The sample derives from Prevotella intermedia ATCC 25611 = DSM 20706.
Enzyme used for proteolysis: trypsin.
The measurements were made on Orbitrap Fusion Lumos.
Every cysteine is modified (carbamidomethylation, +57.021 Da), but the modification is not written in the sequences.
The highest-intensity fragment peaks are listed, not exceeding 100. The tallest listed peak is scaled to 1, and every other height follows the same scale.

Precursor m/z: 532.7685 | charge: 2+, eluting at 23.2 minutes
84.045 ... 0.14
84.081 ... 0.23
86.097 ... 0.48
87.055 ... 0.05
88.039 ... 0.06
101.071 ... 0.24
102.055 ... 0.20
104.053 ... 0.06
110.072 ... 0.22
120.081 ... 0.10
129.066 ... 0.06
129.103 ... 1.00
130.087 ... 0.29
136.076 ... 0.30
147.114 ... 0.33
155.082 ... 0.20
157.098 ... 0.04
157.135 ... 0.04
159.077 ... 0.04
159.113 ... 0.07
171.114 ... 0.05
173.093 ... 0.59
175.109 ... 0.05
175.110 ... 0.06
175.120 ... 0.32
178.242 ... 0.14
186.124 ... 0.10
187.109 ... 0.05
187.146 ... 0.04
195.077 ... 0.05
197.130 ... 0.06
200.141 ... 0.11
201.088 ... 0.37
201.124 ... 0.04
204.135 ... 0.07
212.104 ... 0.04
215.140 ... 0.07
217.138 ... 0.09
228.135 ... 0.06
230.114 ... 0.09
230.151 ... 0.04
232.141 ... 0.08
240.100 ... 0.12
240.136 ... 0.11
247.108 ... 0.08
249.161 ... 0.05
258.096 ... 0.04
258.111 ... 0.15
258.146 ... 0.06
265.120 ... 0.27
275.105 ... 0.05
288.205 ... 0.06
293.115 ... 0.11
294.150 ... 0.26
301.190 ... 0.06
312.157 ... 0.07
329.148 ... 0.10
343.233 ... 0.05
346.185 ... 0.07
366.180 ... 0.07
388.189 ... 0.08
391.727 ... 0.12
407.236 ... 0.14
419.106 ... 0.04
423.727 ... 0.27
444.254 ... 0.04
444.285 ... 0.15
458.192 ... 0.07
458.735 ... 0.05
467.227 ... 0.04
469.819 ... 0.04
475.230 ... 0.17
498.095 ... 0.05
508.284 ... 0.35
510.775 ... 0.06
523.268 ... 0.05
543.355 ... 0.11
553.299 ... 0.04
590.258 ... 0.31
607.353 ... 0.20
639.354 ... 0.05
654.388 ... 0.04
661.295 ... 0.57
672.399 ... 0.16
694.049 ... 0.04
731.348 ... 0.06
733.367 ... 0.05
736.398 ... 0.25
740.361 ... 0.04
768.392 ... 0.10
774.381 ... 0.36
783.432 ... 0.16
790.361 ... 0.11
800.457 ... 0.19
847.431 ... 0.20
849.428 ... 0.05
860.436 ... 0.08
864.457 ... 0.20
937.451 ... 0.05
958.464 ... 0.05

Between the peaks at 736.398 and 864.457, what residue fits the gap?
Delta = 128.059; match: glutamine (Q) (residue mass 128.059).

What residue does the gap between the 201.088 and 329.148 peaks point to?
Gap of 128.060 observed, consistent with residue mass 128.059 for glutamine (Q).

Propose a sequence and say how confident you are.
AEQEVTLM(ox)K
Posterior probability: 0.99

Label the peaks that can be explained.
y1+	147.114
y2+	294.150
y3+	407.236
y4+	508.284
y5+	607.353
y6+	736.398
y7+	864.457
b2+	201.088
b3+	329.148
b4+	458.192
y1-H2O+	129.103
y1-NH3+	130.087
y2-CH4SO+	230.151
y4-CH4SO+	444.285
y5-CH4SO+	543.355
y6-CH4SO+	672.399
y7-CH4SO+	800.457
y7-NH3+	847.431
y7-H2O++	423.727
a2+	173.093
Imm-E-H2O	84.045
Imm-K-NH3	84.081
Imm-L/I	86.097
Imm-Q	101.071
Imm-E	102.055
Imm-M	104.053
Looks chimeric with: EYIADENGR (2+, m/z 533.74): y1+ 175.120, y2+ 232.141, b2+ 293.115, y3+ 346.185, y4+ 475.230, y5+ 590.258, y6+ 661.295, y7+ 774.381, y8+ 937.451